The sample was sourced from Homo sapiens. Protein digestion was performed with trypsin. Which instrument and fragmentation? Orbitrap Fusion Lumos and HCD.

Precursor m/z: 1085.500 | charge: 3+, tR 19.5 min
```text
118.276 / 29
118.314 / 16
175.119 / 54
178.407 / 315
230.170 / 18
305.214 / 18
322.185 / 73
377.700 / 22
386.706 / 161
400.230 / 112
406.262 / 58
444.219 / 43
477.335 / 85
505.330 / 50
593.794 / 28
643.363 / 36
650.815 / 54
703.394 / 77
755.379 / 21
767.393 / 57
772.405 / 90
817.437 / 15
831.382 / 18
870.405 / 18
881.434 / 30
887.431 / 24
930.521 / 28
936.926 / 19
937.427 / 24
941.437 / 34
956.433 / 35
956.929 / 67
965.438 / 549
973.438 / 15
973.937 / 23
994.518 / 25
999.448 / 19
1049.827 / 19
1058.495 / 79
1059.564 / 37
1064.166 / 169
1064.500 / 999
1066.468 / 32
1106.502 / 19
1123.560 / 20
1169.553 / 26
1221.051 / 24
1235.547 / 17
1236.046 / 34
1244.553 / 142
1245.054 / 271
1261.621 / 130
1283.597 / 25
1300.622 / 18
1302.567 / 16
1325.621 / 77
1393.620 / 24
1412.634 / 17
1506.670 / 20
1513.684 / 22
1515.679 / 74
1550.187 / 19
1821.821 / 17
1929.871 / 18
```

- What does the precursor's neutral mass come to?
  The calculation (m/z − 1.00728) × 3 returns 3253.478 Da.

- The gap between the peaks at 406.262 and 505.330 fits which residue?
  The gap amounts to 99.068; the matching residue is valine (V) at residue mass 99.068.

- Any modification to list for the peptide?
  Yes. To be listed: a TMTpro tag on the N-terminus and oxidation on M3.

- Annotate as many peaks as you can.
  175.119 = y1, 305.214 = tag ion, 322.185 = y5 2+, 377.700 = y6-H2O 2+, 386.706 = y6 2+, 400.230 = y3, 406.262 = b1, 444.219 = y7 2+, 477.335 = a2, 505.330 = b2, 593.794 = y10 2+, 643.363 = y5, 650.815 = y11 2+, 703.394 = b4-CH4SO, 755.379 = y6-NH3, 767.393 = b4, 772.405 = y6, 817.437 = b6-CH4SO, 831.382 = y14 2+, 870.405 = y7-NH3, 881.434 = b6, 887.431 = y7, 930.521 = b7-CH4SO, 936.926 = y16 2+, 937.427 = y16 2+ iso1, 956.433 = y17-H2O 2+, 956.929 = y17-NH3 2+, 965.438 = y17 2+, 994.518 = b7, 999.448 = y8-NH3, 1059.564 = b8-CH4SO, 1064.166 = p-CH4SO 3+, 1066.468 = y19 2+, 1123.560 = b8, 1169.553 = y10-NH3, 1235.547 = y23-H2O 2+, 1236.046 = y23-NH3 2+, 1244.553 = y23 2+, 1245.054 = y23 2+ iso1, 1261.621 = b10-CH4SO, 1283.597 = y11-NH3, 1300.622 = y11, 1325.621 = b10, 1412.634 = y12-NH3, 1513.684 = y13-NH3, 1929.871 = y17

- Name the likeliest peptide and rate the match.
  * (tmtpro)-TVM(ox)DGGLESDGPNMTENGLEDESRPQR (confidence 0.99)